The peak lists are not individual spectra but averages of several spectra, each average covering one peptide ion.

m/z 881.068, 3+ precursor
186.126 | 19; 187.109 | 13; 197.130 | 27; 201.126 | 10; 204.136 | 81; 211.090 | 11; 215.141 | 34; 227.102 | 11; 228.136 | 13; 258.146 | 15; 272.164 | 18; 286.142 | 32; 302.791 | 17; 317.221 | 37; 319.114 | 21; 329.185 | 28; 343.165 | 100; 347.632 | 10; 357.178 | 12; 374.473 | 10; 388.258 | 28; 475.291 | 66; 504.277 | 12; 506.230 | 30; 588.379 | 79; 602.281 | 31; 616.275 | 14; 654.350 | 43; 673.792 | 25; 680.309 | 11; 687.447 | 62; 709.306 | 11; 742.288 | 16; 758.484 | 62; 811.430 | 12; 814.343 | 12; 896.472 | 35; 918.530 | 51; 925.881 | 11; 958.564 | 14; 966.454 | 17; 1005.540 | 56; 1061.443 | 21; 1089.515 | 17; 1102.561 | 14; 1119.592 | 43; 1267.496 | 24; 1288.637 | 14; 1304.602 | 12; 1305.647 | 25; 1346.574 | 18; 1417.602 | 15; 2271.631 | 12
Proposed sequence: [Succinyl]-EIGYVHSDMGFDANSC[Carbamidomethyl]AVLSAIGK
Estimated confidence: probable, 90%
Modified residues: succinylation on the N-terminus and carbamidomethylation on C16 | Chemical formula: C113H173N29O40S2 | Calculated mass: 2640.1836 Da | Source protein: S-adenosylmethionine synthase (metK, P0A817) | Protein positions: 75-98 | Taxon: Escherichia coli | Residues the ladder does not order: E1-F11, D12-A13, S15-C16, G23-K24
Peak annotations: y2 204.136, y6 588.379, y5 475.291, y8 758.484, y7 687.447, y10 1005.540, y11 1119.592, y3 317.221, internal SAIG 329.185, y4 388.258, y13 1305.647, internal SC[Carbamidomethyl]A 319.114, y2-H2O 186.126, internal LSA 272.164, y11-NH3 1102.561, y13-NH3 1288.637, y2-NH3 187.109, internal LS 201.126

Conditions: Sample species: Escherichia coli. Fragmentation was carried out by HCD.